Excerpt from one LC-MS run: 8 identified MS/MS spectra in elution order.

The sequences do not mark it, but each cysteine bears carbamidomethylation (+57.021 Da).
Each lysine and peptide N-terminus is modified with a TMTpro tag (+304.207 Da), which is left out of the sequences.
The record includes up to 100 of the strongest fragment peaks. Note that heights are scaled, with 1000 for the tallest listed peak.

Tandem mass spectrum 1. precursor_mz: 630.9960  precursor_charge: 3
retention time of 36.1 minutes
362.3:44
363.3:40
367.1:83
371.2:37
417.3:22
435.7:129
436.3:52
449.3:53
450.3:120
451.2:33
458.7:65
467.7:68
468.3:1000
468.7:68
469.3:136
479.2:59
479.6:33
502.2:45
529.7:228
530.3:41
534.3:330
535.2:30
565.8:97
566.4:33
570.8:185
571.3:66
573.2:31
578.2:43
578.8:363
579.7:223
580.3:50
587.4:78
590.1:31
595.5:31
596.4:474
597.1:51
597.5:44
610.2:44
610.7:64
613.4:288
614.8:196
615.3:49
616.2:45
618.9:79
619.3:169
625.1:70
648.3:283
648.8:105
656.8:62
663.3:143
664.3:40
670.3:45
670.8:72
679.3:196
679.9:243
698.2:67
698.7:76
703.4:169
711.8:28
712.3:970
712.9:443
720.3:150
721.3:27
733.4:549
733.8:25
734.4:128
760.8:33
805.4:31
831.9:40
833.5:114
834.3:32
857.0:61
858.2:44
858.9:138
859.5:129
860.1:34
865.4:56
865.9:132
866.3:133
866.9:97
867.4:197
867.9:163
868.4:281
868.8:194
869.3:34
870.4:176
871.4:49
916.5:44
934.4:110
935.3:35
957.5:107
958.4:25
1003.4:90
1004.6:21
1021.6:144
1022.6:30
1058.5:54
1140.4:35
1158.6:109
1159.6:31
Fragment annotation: 371.2 [y_3+]; 468.3 [y_4+]; 596.4 [y_5+]; 733.4 [y_6+]; 870.4 [y_7+]; 435.7 [y_7++]; 957.5 [y_8+]; 479.2 [y_8++]; 1058.5 [y_9+]; 529.7 [y_9++]; 614.8 [y_11++]; 679.3 [y_12++]; 362.3 [b_1+]; 534.3 [b_3+]; 663.3 [b_4+]; 720.3 [b_5+]; 833.5 [b_6+]; 934.4 [b_7+]; 1021.6 [b_8+]; 1158.6 [b_9+]; 648.3 [b_10++]; 712.3 [b_11++]; 858.9 [b_14++]; 450.3 [y_4-H2O+]; 916.5 [b_7-H2O+]; 570.8 [b_9-H2O++]; 451.2 [y_4-H2O+ 13C]; 535.2 [b_3+ 13C]; 664.3 [b_4+ 13C]; 721.3 [b_5+ 13C]; 834.3 [b_6+ 13C]; 871.4 [y_7+ 13C]; 935.3 [b_7+ 13C]; 958.4 [y_8+ 13C]; 1022.6 [b_8+ 13C]; 1159.6 [b_9+ 13C]
Sequence: GGDEGLTSHHQPPVR [confident]
Mods: only the fixed ones; Formula: C74[13C]7H128N24[15N]2O26; Calculated monoisotopic mass: 1889.9669 Da; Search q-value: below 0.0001

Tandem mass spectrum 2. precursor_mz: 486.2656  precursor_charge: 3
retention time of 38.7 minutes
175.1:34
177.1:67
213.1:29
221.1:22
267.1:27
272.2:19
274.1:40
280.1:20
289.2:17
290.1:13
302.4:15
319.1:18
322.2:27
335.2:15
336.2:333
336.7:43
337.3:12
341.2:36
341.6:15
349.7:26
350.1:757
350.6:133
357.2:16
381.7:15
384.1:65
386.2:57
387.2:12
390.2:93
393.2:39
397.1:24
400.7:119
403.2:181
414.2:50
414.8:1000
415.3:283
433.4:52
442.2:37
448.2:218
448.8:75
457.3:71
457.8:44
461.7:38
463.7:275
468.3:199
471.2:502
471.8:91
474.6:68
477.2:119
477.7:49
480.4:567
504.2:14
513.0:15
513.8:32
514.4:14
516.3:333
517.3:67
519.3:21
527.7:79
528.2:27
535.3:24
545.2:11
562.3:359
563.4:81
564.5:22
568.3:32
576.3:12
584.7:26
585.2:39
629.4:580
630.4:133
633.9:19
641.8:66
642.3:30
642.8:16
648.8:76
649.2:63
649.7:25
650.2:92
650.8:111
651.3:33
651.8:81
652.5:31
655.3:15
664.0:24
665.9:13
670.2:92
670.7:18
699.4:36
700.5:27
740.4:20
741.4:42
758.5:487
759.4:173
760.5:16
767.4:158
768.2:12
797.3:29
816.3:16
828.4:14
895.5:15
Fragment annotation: 175.1 [y_1+]; 403.2 [y_3+]; 516.3 [y_4+]; 629.4 [y_5+]; 758.5 [y_6+]; 448.2 [y_7++]; 433.4 [b_1+]; 562.3 [b_2+]; 699.4 [b_3+]; 350.1 [b_3++]; 414.8 [b_4++]; 471.2 [b_5++]; 386.2 [y_3-NH3+]; 480.4 [parent-H2O+++]; 387.2 [y_3-NH3+ 13C]; 517.3 [y_4+ 13C]; 563.4 [b_2+ 13C]; 630.4 [y_5+ 13C]; 759.4 [y_6+ 13C]
Sequence: QEHELINNR [confident]
Mods: only the fixed ones; Formula: C55[13C]7H102N18[15N]2O20; Calculated monoisotopic mass: 1455.7755 Da; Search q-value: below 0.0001; Protein match: cAMP-binding proteins-catabolite gene activator and regulatory subunit of cAMP-dependent protein kinase (KY5_5379, A0A291QFU9)

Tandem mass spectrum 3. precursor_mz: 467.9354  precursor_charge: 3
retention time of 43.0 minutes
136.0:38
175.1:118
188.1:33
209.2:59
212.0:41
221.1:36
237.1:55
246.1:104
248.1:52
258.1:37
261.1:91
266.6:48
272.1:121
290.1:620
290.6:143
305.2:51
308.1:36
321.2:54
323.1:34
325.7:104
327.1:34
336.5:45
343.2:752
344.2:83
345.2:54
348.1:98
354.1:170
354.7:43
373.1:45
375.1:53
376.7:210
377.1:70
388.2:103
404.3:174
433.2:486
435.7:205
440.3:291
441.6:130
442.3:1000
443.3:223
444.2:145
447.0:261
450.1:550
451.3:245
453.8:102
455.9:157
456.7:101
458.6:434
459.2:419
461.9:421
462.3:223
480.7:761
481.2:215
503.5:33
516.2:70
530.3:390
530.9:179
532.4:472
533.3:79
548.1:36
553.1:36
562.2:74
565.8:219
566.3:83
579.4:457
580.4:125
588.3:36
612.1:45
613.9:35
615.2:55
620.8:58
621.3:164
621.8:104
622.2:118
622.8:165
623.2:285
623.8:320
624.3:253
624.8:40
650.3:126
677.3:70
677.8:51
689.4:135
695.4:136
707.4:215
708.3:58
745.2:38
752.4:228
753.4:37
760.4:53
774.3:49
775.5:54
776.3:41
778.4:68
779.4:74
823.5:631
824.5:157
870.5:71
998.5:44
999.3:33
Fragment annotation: 175.1 [y_1+]; 272.1 [y_2+]; 343.2 [y_3+]; 442.3 [y_4+]; 579.4 [y_5+]; 290.1 [y_5++]; 650.3 [y_6+]; 325.7 [y_6++]; 707.4 [y_7+]; 354.1 [y_7++]; 870.5 [y_8+]; 435.7 [y_8++]; 998.5 [y_9+]; 404.3 [b_1+]; 532.4 [b_2+]; 695.4 [b_3+]; 752.4 [b_4+]; 823.5 [b_5+]; 480.7 [b_6++]; 530.3 [b_7++]; 565.8 [b_8++]; 461.9 [parent-H2O+++]; 136.0 [imm Y]; 443.3 [y_4+ 13C]; 533.3 [b_2+ 13C]; 580.4 [y_5+ 13C]; 708.3 [y_7+ 13C]; 753.4 [b_4+ 13C]; 824.5 [b_5+ 13C]; 999.3 [y_9+ 13C]
Sequence: VQYGAHVAPR [confident]
Mods: only the fixed ones; Formula: C57[13C]7H101N17[15N]2O16; Calculated monoisotopic mass: 1400.7849 Da; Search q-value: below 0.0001; Protein match: Cys-tRNA(Pro) deacylase YbaK (KY5_4088c, A0A291QC71)

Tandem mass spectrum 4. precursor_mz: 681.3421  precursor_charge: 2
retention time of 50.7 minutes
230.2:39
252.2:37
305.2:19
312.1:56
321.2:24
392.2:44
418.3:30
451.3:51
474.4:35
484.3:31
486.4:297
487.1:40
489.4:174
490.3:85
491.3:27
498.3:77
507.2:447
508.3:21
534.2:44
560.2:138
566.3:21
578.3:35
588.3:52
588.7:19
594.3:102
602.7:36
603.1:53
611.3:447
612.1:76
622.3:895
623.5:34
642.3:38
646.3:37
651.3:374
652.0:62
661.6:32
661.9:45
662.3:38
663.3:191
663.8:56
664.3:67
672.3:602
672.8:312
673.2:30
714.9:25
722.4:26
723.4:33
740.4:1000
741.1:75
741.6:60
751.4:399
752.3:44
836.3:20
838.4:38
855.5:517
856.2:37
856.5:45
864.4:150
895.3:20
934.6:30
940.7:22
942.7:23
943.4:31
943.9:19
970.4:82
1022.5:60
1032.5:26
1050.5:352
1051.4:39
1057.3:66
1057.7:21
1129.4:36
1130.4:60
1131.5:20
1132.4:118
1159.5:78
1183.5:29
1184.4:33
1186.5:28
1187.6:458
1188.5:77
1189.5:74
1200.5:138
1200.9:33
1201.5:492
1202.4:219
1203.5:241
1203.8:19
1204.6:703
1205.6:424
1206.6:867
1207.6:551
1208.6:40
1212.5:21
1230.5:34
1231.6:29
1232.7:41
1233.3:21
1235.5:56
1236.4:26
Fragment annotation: 312.1 [y_2+]; 498.3 [y_3+]; 611.3 [y_4+]; 740.4 [y_5+]; 855.5 [y_6+]; 970.4 [y_7+]; 392.2 [b_1+]; 507.2 [b_2+]; 622.3 [b_3+]; 751.4 [b_4+]; 864.4 [b_5+]; 1050.5 [b_6+]; 1187.6 [b_7+]; 722.4 [y_5-H2O+]; 838.4 [y_6-NH3+]; 489.4 [b_2-H2O+]; 1032.5 [b_6-H2O+]; 1022.5 [a_6+]; 1159.5 [a_7+]; 594.3 [a_3+ or y_4-NH3+]; 672.3 [parent-H2O++]; 508.3 [b_2+ 13C]; 752.3 [b_4+ 13C]; 1051.4 [b_6+ 13C]; 1188.5 [b_7+ 13C]
Sequence: SDDELWHR [confident]
Mods: only the fixed ones; Formula: C53[13C]7H89N15[15N]2O19; Calculated monoisotopic mass: 1360.6696 Da; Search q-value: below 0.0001

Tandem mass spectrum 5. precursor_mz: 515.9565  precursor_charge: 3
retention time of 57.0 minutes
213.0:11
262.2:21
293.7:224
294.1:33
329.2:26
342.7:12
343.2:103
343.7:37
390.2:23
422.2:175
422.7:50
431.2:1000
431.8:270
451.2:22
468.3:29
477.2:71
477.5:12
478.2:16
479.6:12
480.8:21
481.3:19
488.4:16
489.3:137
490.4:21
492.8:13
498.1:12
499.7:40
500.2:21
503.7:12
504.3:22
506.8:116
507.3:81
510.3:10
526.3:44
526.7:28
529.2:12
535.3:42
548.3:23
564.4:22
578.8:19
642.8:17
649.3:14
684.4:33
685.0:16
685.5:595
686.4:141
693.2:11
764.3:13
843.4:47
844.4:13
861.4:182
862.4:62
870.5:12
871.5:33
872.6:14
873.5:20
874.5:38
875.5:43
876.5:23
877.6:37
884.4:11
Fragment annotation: 262.2 [y_2+]; 390.2 [y_3+]; 477.2 [y_4+]; 548.3 [y_5+]; 861.4 [y_8+]; 431.2 [y_8++]; 480.8 [y_9++]; 489.3 [b_2+]; 293.7 [b_3++]; 685.5 [b_4+]; 343.2 [b_4++]; 535.3 [b_8++]; 422.2 [y_8-H2O++]; 490.4 [b_2+ 13C]; 862.4 [y_8+ 13C]
Sequence: ALPVPDTASQSR [confident]
Mods: only the fixed ones; Formula: C60[13C]7H113N17[15N]2O22; Calculated monoisotopic mass: 1544.8483 Da; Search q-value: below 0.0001; Protein match: Aspartate--tRNA ligase (aspS, A0A291QBJ1)

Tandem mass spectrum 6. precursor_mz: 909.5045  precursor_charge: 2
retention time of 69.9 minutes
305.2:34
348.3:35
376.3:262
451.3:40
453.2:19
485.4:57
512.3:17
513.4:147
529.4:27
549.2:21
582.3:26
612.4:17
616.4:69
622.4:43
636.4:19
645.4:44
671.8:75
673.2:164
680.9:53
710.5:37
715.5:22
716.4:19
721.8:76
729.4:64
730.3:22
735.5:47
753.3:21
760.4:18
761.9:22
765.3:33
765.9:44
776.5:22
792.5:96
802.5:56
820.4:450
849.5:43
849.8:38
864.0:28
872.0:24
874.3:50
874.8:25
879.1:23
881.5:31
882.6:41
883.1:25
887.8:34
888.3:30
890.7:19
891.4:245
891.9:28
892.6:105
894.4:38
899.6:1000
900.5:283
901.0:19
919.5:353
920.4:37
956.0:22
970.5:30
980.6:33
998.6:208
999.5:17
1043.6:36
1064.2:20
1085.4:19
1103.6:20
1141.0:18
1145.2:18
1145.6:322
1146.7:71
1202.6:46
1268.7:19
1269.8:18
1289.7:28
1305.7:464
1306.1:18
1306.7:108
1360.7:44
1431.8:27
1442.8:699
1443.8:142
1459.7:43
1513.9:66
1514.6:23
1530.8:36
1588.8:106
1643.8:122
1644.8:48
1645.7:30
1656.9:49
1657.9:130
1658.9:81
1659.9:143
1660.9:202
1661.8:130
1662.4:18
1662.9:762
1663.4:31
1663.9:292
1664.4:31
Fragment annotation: 529.4 [y_5+]; 616.4 [y_6+]; 715.5 [y_7+]; 899.6 [y_9+]; 998.6 [y_10+]; 1145.6 [y_11+]; 1305.7 [y_12+]; 1442.8 [y_13+]; 376.3 [b_1+]; 513.4 [b_2+]; 673.2 [b_3+]; 820.4 [b_4+]; 919.5 [b_5+]; 1103.6 [b_7+]; 1202.6 [b_8+]; 1289.7 [b_9+]; 1360.7 [b_10+]; 1459.7 [b_11+]; 1530.8 [b_12+]; 1643.8 [b_13+]; 881.5 [y_9-H2O+]; 882.6 [y_9-NH3+]; 980.6 [y_10-H2O+]; 348.3 [a_1+]; 485.4 [a_2+]; 645.4 [a_3+]; 792.5 [a_4+]; 891.4 [a_5+]; 1431.8 [a_11+]; 920.4 [b_5+ 13C]; 1146.7 [y_11+ 13C]; 1443.8 [y_13+ 13C]; 1644.8 [b_13+ 13C]
Sequence: AHCFVPSVSAVALR [confident]
Mods: only the fixed ones; Formula: C75[13C]7H133N21[15N]2O21S; Calculated monoisotopic mass: 1816.9943 Da; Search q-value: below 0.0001; Protein match: DUF676 domain-containing protein (KY5_3666, A0A291QB45)

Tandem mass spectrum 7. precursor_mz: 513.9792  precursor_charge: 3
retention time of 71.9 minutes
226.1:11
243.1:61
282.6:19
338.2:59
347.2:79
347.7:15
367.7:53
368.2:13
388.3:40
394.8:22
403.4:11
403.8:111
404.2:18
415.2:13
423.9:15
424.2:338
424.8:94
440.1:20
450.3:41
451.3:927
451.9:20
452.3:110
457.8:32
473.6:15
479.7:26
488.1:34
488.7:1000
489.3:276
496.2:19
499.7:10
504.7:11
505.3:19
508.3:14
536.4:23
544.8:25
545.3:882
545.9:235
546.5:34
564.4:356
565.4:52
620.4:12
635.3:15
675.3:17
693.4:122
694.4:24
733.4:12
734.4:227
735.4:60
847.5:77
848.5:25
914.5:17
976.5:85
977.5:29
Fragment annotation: 451.3 [y_1+]; 564.4 [y_2+]; 693.4 [y_3+]; 347.2 [y_3++]; 403.8 [y_4++]; 635.3 [b_4+]; 734.4 [b_5+]; 367.7 [b_5++]; 847.5 [b_6+]; 424.2 [b_6++]; 976.5 [b_7+]; 488.7 [b_7++]; 545.3 [b_8++]; 394.8 [y_4-H2O++]; 479.7 [b_7-H2O++]; 536.4 [b_8-H2O++]; 565.4 [y_2+ 13C]; 694.4 [y_3+ 13C]; 735.4 [b_5+ 13C]; 848.5 [b_6+ 13C]; 977.5 [b_7+ 13C]
Sequence: SADGVLELK [confident]
Mods: only the fixed ones; Formula: C56[13C]14H120N12[15N]4O21; Calculated monoisotopic mass: 1538.9165 Da; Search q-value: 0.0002; Protein match: Proline--tRNA ligase (proS, A0A291QGY0)

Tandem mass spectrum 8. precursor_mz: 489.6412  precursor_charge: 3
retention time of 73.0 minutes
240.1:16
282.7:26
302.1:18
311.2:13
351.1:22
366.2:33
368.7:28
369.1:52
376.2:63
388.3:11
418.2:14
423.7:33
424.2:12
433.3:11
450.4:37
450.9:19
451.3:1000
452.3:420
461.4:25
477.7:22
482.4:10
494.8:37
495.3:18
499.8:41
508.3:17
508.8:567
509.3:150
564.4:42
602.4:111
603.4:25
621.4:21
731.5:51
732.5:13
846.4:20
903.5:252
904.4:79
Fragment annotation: 451.3 [y_1+]; 564.4 [y_2+]; 282.7 [y_2++]; 621.4 [y_3+]; 368.7 [y_4++]; 376.2 [b_1+]; 602.4 [b_3+]; 731.5 [b_4+]; 366.2 [b_4++]; 846.4 [b_5+]; 423.7 [b_5++]; 903.5 [b_6+]; 508.8 [b_7++]; 499.8 [b_7-H2O++]; 461.4 [a_2+]; 732.5 [b_4+ 13C]; 904.4 [b_6+ 13C]
Sequence: ALLEDGIK [confident]
Mods: only the fixed ones; Formula: C54[13C]14H117N11[15N]4O19; Calculated monoisotopic mass: 1465.9001 Da; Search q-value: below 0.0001; Protein match: S-adenosylmethionine synthase (metK, A0A291Q450)

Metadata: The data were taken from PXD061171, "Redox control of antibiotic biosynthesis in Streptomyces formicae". This sample is of Streptomyces formicae origin. Experimental condition: material: whole-cell biomass; medium: SFM agar; time: 5 days growth. Peptides were produced with trypsin as the protease. The mass spectrometer used was Orbitrap Eclipse, with CID as the fragmentation method. Fragment tolerance: 0.5 m/z.